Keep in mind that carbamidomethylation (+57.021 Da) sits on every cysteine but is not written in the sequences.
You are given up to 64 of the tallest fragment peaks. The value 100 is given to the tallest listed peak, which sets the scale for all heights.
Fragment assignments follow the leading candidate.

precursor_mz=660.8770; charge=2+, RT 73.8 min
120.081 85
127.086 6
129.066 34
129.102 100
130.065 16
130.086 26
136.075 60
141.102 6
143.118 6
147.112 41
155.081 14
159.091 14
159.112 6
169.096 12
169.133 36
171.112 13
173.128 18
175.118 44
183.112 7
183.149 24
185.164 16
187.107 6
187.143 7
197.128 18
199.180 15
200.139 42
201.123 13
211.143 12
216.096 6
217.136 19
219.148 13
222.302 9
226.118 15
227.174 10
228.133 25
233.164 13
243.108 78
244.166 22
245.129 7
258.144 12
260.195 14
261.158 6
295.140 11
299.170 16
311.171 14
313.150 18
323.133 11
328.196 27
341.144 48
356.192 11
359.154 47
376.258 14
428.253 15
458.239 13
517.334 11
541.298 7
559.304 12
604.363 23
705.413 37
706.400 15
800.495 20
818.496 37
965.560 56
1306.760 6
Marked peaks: 129.102 -> y1-18 | 120.081 -> imm F | 243.108 -> b3 | 965.560 -> y9 | 147.112 -> y1 | 818.496 -> y8 | 705.413 -> y7 | 129.066 -> b2 | 328.196 -> a4 | 130.086 -> y1-17 | 604.363 -> y6 | 299.170 -> internal ANI | 260.195 -> y2 | 258.144 -> internal SGL | 356.192 -> b4 | 517.334 -> y5
Candidate sequences:
- GANIFLTSSGLIK	almost certain
PTMs: none
Molecular formula: C60H101N15O18
Calculated monoisotopic mass: 1319.7449 Da
Precursor error: -4.1 ppm
Intensity explained: 43%
Backbone bonds with an ion: 9 of 12
Order taken from the database: G1-A2, S9-L11

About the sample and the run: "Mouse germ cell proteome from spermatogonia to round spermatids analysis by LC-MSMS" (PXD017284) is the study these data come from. organism=Mus musculus. Conditions of this sample: material: male germ cells; fraction: fraction 5. Peptides were produced with trypsin as the protease. MS instrument: Q Exactive HF | fragmentation: HCD.